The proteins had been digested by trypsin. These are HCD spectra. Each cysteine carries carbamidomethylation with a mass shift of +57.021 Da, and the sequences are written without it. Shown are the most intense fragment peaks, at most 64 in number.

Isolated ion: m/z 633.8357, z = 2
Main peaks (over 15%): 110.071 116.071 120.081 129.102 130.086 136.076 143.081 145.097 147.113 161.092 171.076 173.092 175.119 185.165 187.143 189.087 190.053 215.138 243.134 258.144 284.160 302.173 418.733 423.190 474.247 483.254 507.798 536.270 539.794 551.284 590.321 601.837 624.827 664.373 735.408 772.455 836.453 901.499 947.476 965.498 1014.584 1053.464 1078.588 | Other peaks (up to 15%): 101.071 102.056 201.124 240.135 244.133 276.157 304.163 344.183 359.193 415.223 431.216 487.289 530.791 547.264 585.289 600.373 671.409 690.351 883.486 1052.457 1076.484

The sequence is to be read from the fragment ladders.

The precursor m/z of 633.8357 at charge 2+ translates to a neutral mass of 1265.657 Da.

y ladder from the C-terminus, baseline water + proton = 19.018:
y1 147.113: +128.095 = K
y2 276.157: +129.044 = E
y3 423.190: +147.033 = M(+15.99)
y4 551.284: +128.094 = K
y5 664.373: +113.089 = L/I
y6 735.408: +71.035 = A
y7 836.453: +101.045 = T
y8 965.498: +129.045 = E
y9 1078.588: +113.090 = L/I
From the end of the y ladder to the whole peptide (MH+): 188.08 = perhaps G + M, or S + T (order unknown)

Series: b; read from: N-terminus; start: a proton (1.007):
b2 189.087: +188.080 = perhaps G + M, or S + T (order unknown)
b3 302.173: +113.086 = L/I
b4 431.216: +129.043 = E

Together the steps give {188.080}LETALKM[+15.9949]EK, with each open stretch written as its mass. L is written for L/I.

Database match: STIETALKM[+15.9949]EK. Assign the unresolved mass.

The gap of 188.080 is ST, calculated 188.080.
Peptide mass: 1265.654 Da (calculated).

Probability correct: 0.99
Ion assignments:
ion	m/z
Imm-E	102.056
y1-H2O	129.102
y1-NH3	130.086
internal TA-CO	145.097
y1	147.113
a2	161.092
b2-H2O	171.076
internal TA	173.092
internal TI-CO	187.143
b2	189.087
internal TI	215.138
internal IE	243.134
y2-H2O	258.144
y2	276.157
b3-H2O	284.160
b3	302.173
internal TIE	344.183
y3-CH4SO	359.193
internal IETA	415.223
y7²⁺	418.733
y3	423.190
b4	431.216
y8-H2O²⁺	474.247
y8²⁺	483.254
y4-CH4SO	487.289
y9-CH4SO²⁺	507.798
y9-H2O²⁺	530.791
y9²⁺	539.794
y4	551.284
b6-H2O	585.289
y10²⁺	590.321
y5-CH4SO	600.373
p-CH4SO²⁺	601.837
p-H2O²⁺	624.827
y5	664.373
y6-CH4SO	671.409
y6	735.408
y7-CH4SO	772.455
y7	836.453
y8-CH4SO	901.499
y8-H2O	947.476
y8	965.498
y9-CH4SO	1014.584
y9	1078.588